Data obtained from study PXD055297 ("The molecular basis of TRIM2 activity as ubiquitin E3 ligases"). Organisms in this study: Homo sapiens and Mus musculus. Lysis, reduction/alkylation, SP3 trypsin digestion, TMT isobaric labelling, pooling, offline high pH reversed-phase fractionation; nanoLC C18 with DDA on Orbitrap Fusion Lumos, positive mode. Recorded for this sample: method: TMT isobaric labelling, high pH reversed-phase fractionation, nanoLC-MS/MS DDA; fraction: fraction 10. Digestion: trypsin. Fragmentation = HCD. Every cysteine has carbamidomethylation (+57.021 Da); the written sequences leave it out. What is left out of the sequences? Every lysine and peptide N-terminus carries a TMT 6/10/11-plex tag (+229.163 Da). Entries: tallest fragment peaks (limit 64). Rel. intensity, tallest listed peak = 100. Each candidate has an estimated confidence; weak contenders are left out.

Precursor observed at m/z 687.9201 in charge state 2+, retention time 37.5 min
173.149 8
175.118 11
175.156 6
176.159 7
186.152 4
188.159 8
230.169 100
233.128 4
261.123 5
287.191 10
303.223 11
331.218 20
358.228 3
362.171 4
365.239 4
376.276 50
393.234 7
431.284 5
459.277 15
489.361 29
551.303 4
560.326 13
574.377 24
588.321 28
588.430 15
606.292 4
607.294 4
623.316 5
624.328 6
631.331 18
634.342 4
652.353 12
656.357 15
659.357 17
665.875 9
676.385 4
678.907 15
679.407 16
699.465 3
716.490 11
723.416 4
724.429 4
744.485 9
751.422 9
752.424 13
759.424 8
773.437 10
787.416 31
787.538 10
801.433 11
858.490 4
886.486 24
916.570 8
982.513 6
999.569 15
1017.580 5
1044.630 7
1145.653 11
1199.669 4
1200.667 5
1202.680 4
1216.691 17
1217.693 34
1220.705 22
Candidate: TQEAQVLK (0.99)
Molecular formula: C55[13C]8H109N13[15N]2O18; Precursor error: -2.0 ppm; Bonds covered: 7 of 7; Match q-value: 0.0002
Fragment assignments: y1+ at 376.28, y2+ at 489.36, y3+ at 588.43, y4+ at 716.49, y6+ at 916.57, y7+ at 1044.63, b1+ at 331.22, b2+ at 459.28, b3+ at 588.32, b4+ at 659.36, b5+ at 787.42, b6+ at 886.49, b7+ at 999.57, y4-NH3+ at 699.47, a1+ at 303.22, a2+ at 431.28, a3+ at 560.33, a5+ at 759.42, a6+ at 858.49, precursor-NH3++ at 679.41, whole tag at 230.17